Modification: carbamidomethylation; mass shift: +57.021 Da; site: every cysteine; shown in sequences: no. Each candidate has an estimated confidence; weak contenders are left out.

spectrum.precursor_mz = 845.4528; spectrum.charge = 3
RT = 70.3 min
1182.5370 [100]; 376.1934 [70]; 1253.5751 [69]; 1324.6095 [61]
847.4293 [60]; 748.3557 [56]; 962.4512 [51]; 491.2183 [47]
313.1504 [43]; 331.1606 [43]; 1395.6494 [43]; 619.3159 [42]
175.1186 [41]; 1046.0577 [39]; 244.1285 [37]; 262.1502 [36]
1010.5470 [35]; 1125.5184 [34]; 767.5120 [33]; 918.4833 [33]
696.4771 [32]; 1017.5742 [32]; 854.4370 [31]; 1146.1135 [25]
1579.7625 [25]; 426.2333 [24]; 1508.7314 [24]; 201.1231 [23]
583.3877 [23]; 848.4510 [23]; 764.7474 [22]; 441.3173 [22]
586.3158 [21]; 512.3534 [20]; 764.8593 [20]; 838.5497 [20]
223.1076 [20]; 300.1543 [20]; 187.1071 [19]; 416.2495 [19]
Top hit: SGVSLAALKKALAAAGYDVEKNN(deam)SR, 60% / SGVSLAALKKALAAAGYDVEKN(deam)NSR, 40%
Same sequence; the site is what is uncertain.
Precursor neutral mass: 2533.337 Da
Assigned peaks (best match): 175.1186: y1; 262.1502: y2; 491.2183: y4; 619.3159: y5; 748.3557: y6; 847.4293: y7; 962.4512: y8; 1125.5184: y9; 1182.5370: y10; 1253.5751: y11; 1324.6095: y12; 1395.6494: y13; 1508.7314: y14; 1579.7625: y15; 854.4370: y16^2; 918.4833: y17^2; 1010.5470: y19^2; 1046.0577: y20^2; 1146.1135: y22^2; 244.1285: b3; 331.1606: b4; 586.3158: b7; 313.1504: b4-H2O; 426.2333: b5-H2O; 187.1071: internal VS; 201.1231: internal SL; 441.3173: internal ALKK

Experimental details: Sample origin: Homo sapiens. Experimental condition: clinical group: rheumatoid arthritis; material: CD4+ T cells; method: LC-MS/MS Q Exactive. The peptides result from digestion with trypsin. Fragmentation technique: HCD.